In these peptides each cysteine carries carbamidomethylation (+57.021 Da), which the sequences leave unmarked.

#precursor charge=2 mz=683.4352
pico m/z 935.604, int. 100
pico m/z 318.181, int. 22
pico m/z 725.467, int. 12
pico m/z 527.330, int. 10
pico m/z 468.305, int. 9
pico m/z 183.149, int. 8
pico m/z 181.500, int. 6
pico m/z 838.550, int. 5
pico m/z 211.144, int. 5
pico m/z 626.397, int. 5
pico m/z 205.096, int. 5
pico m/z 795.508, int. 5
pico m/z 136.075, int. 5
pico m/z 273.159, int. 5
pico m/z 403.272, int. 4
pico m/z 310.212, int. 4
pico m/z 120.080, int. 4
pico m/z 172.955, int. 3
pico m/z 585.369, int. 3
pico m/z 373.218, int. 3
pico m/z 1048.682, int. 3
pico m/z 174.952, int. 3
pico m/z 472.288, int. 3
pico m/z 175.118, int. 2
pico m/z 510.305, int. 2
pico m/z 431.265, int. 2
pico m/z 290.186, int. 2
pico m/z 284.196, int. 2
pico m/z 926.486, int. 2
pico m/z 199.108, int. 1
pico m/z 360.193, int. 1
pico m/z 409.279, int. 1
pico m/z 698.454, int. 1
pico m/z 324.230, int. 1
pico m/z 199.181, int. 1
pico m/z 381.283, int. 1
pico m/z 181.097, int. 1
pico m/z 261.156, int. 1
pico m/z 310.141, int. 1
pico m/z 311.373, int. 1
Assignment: FGIIPIVVPVGVR [high, 99%]
Mods: none | Elemental formula: C67H112N16O14 | Theoretical neutral mass: 1364.8544 Da | Bonds covered: 8 of 12 | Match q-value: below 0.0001 | Precursor neutral mass: 1364.856 Da | Order not fixed by the main ion series: F1-G2, P9-V12
Matched peaks:
pico m/z 935.604, int. 100 y9
pico m/z 318.181, int. 22 b3
pico m/z 725.467, int. 12 y7
pico m/z 527.330, int. 10 y5
pico m/z 468.305, int. 9 y9 2+
pico m/z 183.149, int. 8 int. IP-CO
pico m/z 181.500, int. 6 ?
pico m/z 838.550, int. 5 y8
pico m/z 211.144, int. 5 int. IP
pico m/z 626.397, int. 5 y6
pico m/z 205.096, int. 5 b2
pico m/z 795.508, int. 5 ?
pico m/z 136.075, int. 5 ?
pico m/z 273.159, int. 5 ?
pico m/z 403.272, int. 4 a4
pico m/z 310.212, int. 4 int. PIV
pico m/z 120.080, int. 4 Imm-F
pico m/z 172.955, int. 3 ?
pico m/z 585.369, int. 3 ?
pico m/z 373.218, int. 3 ?
pico m/z 1048.682, int. 3 y10
pico m/z 174.952, int. 3 ?
pico m/z 472.288, int. 3 ?
pico m/z 175.118, int. 2 y1
pico m/z 510.305, int. 2 b5-H2O
pico m/z 431.265, int. 2 b4
pico m/z 290.186, int. 2 a3
pico m/z 284.196, int. 2 int. GII
pico m/z 926.486, int. 2 ?
pico m/z 199.108, int. 1 ?
pico m/z 360.193, int. 1 ?
pico m/z 409.279, int. 1 int. PIVV
pico m/z 698.454, int. 1 ?
pico m/z 324.230, int. 1 int. IIP
pico m/z 199.181, int. 1 ?
pico m/z 381.283, int. 1 ?
pico m/z 181.097, int. 1 ?
pico m/z 261.156, int. 1 ?
pico m/z 310.141, int. 1 ?
pico m/z 311.373, int. 1 ?
Another precursor seems to contribute: FPYVIAYAPTEPLLVPTR [z=3] - 373.218 y3; 472.288 y4; 585.369 y5; 698.454 y6; 795.508 y7

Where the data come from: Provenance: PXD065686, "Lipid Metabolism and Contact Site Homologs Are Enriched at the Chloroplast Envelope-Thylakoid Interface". This sample is of Lathyrus oleraceus origin. Sample details: material: chloroplast membrane fraction; extract: sucrose gradient membrane fraction, in-gel tryptic digest. Proteins were proteolysed with trypsin. Run on Orbitrap Eclipse.